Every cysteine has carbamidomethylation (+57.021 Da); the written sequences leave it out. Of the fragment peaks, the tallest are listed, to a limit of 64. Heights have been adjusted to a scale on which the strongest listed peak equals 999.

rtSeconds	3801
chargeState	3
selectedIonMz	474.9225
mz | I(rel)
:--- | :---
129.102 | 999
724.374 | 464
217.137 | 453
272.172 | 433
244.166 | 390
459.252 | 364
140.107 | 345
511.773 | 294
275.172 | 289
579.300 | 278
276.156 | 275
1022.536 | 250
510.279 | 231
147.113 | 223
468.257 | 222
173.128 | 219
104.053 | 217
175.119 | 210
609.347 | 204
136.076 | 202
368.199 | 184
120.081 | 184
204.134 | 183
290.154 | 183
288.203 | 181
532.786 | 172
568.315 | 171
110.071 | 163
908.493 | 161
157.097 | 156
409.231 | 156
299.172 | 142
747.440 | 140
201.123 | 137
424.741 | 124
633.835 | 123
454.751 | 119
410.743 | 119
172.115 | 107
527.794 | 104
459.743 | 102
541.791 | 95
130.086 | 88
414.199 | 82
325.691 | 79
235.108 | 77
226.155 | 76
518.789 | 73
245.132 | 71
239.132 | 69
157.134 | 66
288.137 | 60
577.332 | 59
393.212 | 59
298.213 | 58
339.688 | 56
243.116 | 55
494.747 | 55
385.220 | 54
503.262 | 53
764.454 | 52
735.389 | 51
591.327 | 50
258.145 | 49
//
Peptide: GVMINK(prop)DVTHPR, probability 90%
Mods: propionylation on K6; Precursor mass error: +0.5 ppm; Intensity explained: 50%; Bonds covered: 10 of 11; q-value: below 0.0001; Source protein: T-complex protein 1 subunit gamma (CCT3, P49368); Species: Homo sapiens
Marked peaks: 104.053 = immonium M, 110.071 = immonium H, 129.102 = a2, 157.097 = b2, 173.128 = VT-CO internal, 175.119 = y1, 201.123 = VT internal, 217.137 = MI-CO internal, 245.132 = MI internal, 272.172 = y2, 288.137 = b3, 299.172 = NK(prop) internal, 409.231 = y3, 414.199 = NK(prop)D internal, 454.751 = y7^2, 503.262 = y8-NH3^2, 510.279 = y4, 511.773 = y8^2, 568.315 = y9^2, 609.347 = y5, 633.835 = y10^2, 724.374 = y6, 908.493 = y7, 1022.536 = y8

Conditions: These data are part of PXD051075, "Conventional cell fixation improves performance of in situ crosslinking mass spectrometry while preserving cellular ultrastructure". The study covers Escherichia coli and Homo sapiens. Experimental condition: strain: A549; material: cells; treatment: 4% formaldehyde fixation; dose: 1 mM labeling reagent; time: 30 min labeling; medium: Ham's F-12K with 10% FBS. The proteins had been digested by trypsin. Acquisition: HCD on Orbitrap Eclipse.